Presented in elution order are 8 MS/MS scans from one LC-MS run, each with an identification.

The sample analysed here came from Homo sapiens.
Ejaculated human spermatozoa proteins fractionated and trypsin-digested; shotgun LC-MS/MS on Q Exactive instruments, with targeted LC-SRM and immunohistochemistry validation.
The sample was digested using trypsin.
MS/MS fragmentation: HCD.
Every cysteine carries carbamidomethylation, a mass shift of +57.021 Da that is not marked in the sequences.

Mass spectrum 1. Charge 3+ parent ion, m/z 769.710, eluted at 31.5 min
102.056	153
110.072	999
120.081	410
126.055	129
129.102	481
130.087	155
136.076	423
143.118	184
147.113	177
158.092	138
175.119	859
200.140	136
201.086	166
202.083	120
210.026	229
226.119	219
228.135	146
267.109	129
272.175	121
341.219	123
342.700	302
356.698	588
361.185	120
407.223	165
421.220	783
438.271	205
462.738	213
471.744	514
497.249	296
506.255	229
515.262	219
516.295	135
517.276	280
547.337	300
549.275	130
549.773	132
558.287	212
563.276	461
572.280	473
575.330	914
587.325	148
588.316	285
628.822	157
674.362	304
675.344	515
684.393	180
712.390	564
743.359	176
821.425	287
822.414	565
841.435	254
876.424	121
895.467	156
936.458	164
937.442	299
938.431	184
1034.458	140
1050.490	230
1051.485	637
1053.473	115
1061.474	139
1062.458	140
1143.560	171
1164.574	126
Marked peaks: 175.119 (y1), 361.185 (y3), 517.276 (y5), 588.316 (y6), 675.344 (y7), 822.414 (y8), 937.442 (y9), 1051.485 (y10), 1164.574 (y11), 575.330 (b5), 712.390 (b6), 356.698 (b6++), 841.435 (b7), 421.220 (b7++), 471.744 (b8++), 515.262 (b9++), 1143.560 (b10), 572.280 (b10++), 628.822 (b11++), 743.359 (b13++), 158.092 (y1-NH3), 1034.458 (y10-NH3), 462.738 (b8-H2O++), 506.255 (b9-H2O++), 563.276 (b10-H2O++), 547.337 (a5), 684.393 (a6), 200.140 (internal NI-CO), 202.083 (internal SN), 228.135 (internal NI), 267.109 (internal HE), 102.056 (Imm-E), 110.072 (Imm-H), 120.081 (Imm-F)
Putative IDs:
1) RLTGFHETSNINDFSAGVAN[Deamidated]R	almost certain
Modified residues: deamidation on N20
Monoisotopic mass: 2306.1040 Da

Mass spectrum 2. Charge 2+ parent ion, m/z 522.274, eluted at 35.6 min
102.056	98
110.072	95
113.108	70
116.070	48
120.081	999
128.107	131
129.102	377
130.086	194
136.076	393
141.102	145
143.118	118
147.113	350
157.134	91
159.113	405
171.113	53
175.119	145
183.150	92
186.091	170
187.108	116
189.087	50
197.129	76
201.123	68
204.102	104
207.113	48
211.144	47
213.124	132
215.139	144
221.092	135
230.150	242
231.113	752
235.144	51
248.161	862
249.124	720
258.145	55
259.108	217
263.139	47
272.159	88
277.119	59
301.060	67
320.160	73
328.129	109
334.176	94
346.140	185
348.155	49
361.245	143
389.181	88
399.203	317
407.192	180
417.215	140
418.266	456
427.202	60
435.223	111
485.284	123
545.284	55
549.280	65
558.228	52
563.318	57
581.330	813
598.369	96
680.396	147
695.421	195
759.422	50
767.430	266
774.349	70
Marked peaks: 147.113 (y1), 248.161 (y2), 361.245 (y3), 418.266 (y4), 581.330 (y5), 680.396 (y6), 767.430 (y7), 277.119 (b2), 129.102 (y1-H2O), 130.086 (y1-NH3), 230.150 (y2-H2O), 201.123 (y4-NH3++), 563.318 (y5-H2O), 259.108 (b2-H2O), 346.140 (b3-H2O), 102.056 (a1), 249.124 (a2), 143.118 (internal GI-CO), 159.113 (internal SV-CO), 171.113 (internal GI), 187.108 (internal SV), 197.129 (internal IT-H2O), 215.139 (internal IT), 221.092 (internal YG), 235.144 (internal VY-CO), 263.139 (internal VY), 272.159 (internal GIT), 320.160 (internal VYG), 334.176 (internal FSV), 407.192 (internal SVYG), 435.223 (internal YGIT), 120.081 (Imm-F), 136.076 (Imm-Y)
Putative IDs:
1) EFSVYGITK	almost certain
Modified residues: none
Monoisotopic mass: 1042.5335 Da

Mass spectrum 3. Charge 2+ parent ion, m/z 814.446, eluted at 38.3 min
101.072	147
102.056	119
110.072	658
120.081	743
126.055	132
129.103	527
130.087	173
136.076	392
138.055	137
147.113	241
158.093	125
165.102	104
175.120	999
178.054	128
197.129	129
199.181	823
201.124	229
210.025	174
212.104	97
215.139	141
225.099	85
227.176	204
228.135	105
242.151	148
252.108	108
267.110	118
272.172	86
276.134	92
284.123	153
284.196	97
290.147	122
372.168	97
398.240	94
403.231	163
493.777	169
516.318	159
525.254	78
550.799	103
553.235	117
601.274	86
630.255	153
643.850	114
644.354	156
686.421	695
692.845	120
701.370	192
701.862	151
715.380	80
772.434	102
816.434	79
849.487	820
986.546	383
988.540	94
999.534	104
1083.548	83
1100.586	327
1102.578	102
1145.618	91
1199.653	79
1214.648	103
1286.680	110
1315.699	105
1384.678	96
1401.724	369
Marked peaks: 175.120 (y1), 290.147 (y2), 403.231 (y3), 516.318 (y4), 686.421 (y6), 849.487 (y7), 986.546 (y8), 493.777 (y8++), 1100.586 (y9), 550.799 (y9++), 1199.653 (y10), 1286.680 (y11), 643.850 (y11++), 1401.724 (y12), 701.370 (y12++), 227.176 (b2), 158.093 (y1-NH3), 1384.678 (y12-NH3), 692.845 (y12-NH3++), 199.181 (a2), 252.108 (internal NH), 284.196 (internal GLL), 110.072 (Imm-H), 136.076 (Imm-Y), 644.354 (y11++ iso1)
Putative IDs:
1) LIN[Deamidated]SVNHYGLLIDR	almost certain
Modified residues: deamidation on N3
Monoisotopic mass: 1626.8730 Da

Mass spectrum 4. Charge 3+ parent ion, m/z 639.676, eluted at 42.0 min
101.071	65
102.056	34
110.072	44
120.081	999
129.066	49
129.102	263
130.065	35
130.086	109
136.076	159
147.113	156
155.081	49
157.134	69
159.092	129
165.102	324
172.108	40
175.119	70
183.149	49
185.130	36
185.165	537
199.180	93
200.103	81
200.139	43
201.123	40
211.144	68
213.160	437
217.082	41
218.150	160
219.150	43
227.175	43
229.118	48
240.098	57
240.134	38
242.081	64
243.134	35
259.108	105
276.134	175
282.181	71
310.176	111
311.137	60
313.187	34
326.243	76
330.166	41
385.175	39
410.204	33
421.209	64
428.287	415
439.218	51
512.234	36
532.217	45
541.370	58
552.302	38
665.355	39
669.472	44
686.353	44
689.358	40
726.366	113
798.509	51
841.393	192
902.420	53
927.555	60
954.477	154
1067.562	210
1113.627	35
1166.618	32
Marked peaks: 147.113 (y1), 218.150 (y2), 428.287 (y4), 541.370 (y5), 669.472 (y6), 798.509 (y7), 927.555 (y8), 1113.627 (y9), 665.355 (y11++), 276.134 (b2), 129.102 (y1-H2O), 130.086 (y1-NH3), 200.139 (y2-H2O), 201.123 (y2-NH3), 259.108 (b2-NH3), 282.181 (internal PLA), 313.187 (internal QAI), 330.166 (internal IDT), 101.071 (Imm-Q), 102.056 (Imm-E), 120.081 (Imm-F), 159.092 (Imm-W)
Putative IDs:
1) FQQAIDTWEEKIPLAK	almost certain
Modified residues: none
Monoisotopic mass: 1916.0044 Da

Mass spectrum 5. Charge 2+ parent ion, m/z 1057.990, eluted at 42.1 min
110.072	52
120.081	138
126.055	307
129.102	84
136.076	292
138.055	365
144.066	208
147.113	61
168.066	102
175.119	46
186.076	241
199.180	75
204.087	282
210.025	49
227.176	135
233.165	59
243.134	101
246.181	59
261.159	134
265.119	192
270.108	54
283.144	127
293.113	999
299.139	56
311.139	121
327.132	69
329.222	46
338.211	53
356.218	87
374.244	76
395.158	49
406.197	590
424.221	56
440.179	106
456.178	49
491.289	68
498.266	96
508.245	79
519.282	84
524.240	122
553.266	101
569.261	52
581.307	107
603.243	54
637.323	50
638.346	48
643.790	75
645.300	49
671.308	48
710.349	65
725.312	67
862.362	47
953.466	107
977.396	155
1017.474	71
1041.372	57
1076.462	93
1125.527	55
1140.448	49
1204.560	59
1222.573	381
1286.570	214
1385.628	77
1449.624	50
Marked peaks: 147.113 (y1), 246.181 (y2), 498.266 (y4), 645.300 (y5), 1017.474 (y9), 1286.570 (y12), 643.790 (y12++), 1449.624 (y13), 725.312 (y13++), 293.113 (b2), 406.197 (b3), 519.282 (b4), 129.102 (y1-H2O), 581.307 (y5-CH4SO), 710.349 (y6-CH4SO), 953.466 (y9-CH4SO), 1222.573 (y12-CH4SO), 1385.628 (y13-CH4SO), 265.119 (a2), 491.289 (a4), 270.108 (internal PGD), 327.132 (internal PGDG), 356.218 (internal ELL), 374.244 (internal LLF), 424.221 (internal LFY), 110.072 (Imm-H), 120.081 (Imm-F), 136.076 (Imm-Y)
Putative IDs:
1) YELLFYPGDGSVEM[Oxidation]HDVK	almost certain
Modified residues: oxidation on M14
Monoisotopic mass: 2113.9667 Da

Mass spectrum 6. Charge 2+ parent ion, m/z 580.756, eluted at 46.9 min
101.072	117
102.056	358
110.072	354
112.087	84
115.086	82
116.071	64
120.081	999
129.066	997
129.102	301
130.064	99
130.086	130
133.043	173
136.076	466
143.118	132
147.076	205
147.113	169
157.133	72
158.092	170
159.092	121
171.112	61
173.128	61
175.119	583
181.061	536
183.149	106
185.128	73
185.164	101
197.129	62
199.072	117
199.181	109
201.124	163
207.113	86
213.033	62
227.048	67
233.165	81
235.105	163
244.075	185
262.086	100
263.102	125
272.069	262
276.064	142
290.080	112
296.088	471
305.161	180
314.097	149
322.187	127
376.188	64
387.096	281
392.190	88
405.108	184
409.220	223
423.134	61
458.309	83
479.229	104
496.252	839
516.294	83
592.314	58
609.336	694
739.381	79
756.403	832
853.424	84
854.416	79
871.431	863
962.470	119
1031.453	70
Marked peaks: 175.119 (y1), 322.187 (y2), 409.220 (y3), 496.252 (y4), 609.336 (y5), 756.403 (y6), 871.431 (y7), 1031.453 (y8), 290.080 (b2), 405.108 (b3), 158.092 (y1-NH3), 305.161 (y2-NH3), 392.190 (y3-NH3), 479.229 (y4-NH3), 592.314 (y5-NH3), 739.381 (y6-NH3), 853.424 (y7-H2O), 272.069 (b2-H2O), 387.096 (b3-H2O), 102.056 (a1), 262.086 (a2), 173.128 (internal LS-CO), 201.124 (internal LS), 263.102 (internal DF), 276.064 (internal CD), 376.188 (internal DFL), 423.134 (internal CDF), 112.087 (Imm-R-NH3), 120.081 (Imm-F), 133.043 (Imm-C(cam))
Putative IDs:
1) [Acetyl]-SCDFLSSFR	almost certain
Modified residues: acetylation on the N-terminus
Monoisotopic mass: 1159.4968 Da

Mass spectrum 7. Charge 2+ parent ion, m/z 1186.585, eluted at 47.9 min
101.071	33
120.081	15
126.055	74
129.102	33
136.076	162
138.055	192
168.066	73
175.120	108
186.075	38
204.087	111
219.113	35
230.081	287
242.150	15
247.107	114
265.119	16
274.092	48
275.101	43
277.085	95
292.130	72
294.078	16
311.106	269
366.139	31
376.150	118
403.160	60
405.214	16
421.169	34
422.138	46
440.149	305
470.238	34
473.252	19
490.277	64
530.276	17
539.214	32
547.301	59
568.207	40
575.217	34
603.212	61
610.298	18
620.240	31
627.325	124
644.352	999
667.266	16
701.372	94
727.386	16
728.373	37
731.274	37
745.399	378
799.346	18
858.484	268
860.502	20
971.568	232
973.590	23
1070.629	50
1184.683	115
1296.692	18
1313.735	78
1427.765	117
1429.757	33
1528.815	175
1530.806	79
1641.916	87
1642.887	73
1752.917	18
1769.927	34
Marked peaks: 175.120 (y1), 490.277 (y4), 547.301 (y5), 644.352 (y6), 745.399 (y7), 858.484 (y8), 971.568 (y9), 1070.629 (y10), 1184.683 (y11), 1313.735 (y12), 1427.765 (y13), 1528.815 (y14), 1641.916 (y15), 311.106 (b2), 440.149 (b3), 603.212 (b4), 731.274 (b5), 473.252 (y4-NH3), 530.276 (y5-NH3), 627.325 (y6-NH3), 727.386 (y7-H2O), 728.373 (y7-NH3), 1296.692 (y12-NH3), 1752.917 (y16-NH3), 247.107 (b2-CH4SO), 376.150 (b3-CH4SO), 422.138 (b3-H2O), 539.214 (b4-CH4SO), 575.217 (a4), 219.113 (internal AF), 242.150 (internal QL), 277.085 (internal M[Oxidation]E), 292.130 (internal YQ), 403.160 (internal EYQ-H2O), 405.214 (internal YQL), 421.169 (internal EYQ), 470.238 (internal PGPAF), 568.207 (internal M[Oxidation]EYQ), 101.071 (Imm-Q), 120.081 (Imm-F), 136.076 (Imm-Y)
Putative IDs:
1) YM[Oxidation]EYQLTNENVILTPGPAFR	almost certain
Modified residues: oxidation on M2
Monoisotopic mass: 2371.1518 Da

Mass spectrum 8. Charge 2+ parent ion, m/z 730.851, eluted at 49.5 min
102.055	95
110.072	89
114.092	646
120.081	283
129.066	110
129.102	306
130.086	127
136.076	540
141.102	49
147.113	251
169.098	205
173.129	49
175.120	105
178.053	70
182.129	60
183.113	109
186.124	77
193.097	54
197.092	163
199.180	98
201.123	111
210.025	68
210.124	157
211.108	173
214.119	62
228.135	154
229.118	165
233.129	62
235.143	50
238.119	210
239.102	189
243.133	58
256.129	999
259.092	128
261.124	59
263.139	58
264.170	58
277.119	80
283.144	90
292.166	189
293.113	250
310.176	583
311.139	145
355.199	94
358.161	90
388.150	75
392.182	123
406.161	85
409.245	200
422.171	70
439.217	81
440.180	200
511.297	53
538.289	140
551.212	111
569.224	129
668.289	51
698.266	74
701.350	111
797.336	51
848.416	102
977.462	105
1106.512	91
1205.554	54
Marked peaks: 147.113 (y1), 310.176 (y2), 409.245 (y3), 538.289 (y4), 701.350 (y5), 848.416 (y6), 977.462 (y7), 1106.512 (y8), 256.129 (b2), 355.199 (b3), 129.102 (y1-H2O), 130.086 (y1-NH3), 292.166 (y2-H2O), 238.119 (b2-H2O), 239.102 (b2-NH3), 114.092 (a1), 228.135 (a2), 186.124 (internal NV-CO), 201.123 (internal VE-CO), 211.108 (internal VE-H2O), 214.119 (internal NV), 229.118 (internal VE), 235.143 (internal VY-CO), 259.092 (internal EE), 263.139 (internal VY), 277.119 (internal EF), 283.144 (internal FY-CO), 293.113 (internal YE), 311.139 (internal FY), 358.161 (internal VEE), 388.150 (internal EEF-H2O), 392.182 (internal YEV), 406.161 (internal EEF), 422.171 (internal EFY-H2O), 440.180 (internal EFY), 569.224 (internal EEFY), 102.055 (Imm-E), 120.081 (Imm-F), 136.076 (Imm-Y)
Putative IDs:
1) [Acetyl]-VNVEEFYEVYK	almost certain
Modified residues: acetylation on the N-terminus
Monoisotopic mass: 1459.6871 Da